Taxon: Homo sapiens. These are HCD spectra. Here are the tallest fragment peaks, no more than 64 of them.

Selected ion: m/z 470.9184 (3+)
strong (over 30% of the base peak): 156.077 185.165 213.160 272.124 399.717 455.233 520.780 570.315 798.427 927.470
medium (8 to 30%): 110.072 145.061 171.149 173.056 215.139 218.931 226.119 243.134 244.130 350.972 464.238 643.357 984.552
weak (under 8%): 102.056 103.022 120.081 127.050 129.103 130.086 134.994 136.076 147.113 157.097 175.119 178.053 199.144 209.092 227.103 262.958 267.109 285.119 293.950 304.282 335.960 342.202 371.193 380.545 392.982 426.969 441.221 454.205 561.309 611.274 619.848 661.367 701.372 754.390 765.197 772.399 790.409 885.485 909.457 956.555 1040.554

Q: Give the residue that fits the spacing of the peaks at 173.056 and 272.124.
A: Here the gap is 99.068, a match for valine (V) with its residue mass of 99.068.

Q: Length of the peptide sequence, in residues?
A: Length: 12 residues.

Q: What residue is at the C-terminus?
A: Histidine, i.e. H.

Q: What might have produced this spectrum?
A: DGVVLEPFRLEH (confidence 0.99)

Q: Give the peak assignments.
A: 798.427 is y6, 399.717 is y6^2, 570.315 is y9^2, 185.165 is internal-VL-CO, 156.077 is y1, 272.124 is b3, 213.160 is internal-VL, 455.233 is y7-H2O^2, 927.470 is y7, 520.780 is y8^2, 110.072 is H immonium, 173.056 is b2, 215.139 is internal-LE-CO, 243.134 is internal-LE, 244.130 is a3, 464.238 is y7^2, 643.357 is internal-PFRLE, 145.061 is a2, 171.149 is internal-VV-CO, 342.202 is internal-VLE, 129.103 is internal-GV-CO, 1040.554 is y8, 199.144 is internal-VV, 120.081 is F immonium, 102.056 is E immonium, 371.193 is b4, 909.457 is y7-H2O, 701.372 is y5, 227.103 is internal-EP, 619.848 is y10^2, 285.119 is y2, 561.309 is y9-H2O^2, 267.109 is y2-H2O, 157.097 is internal-GV, 209.092 is internal-EP-H2O, 380.545 is y9^3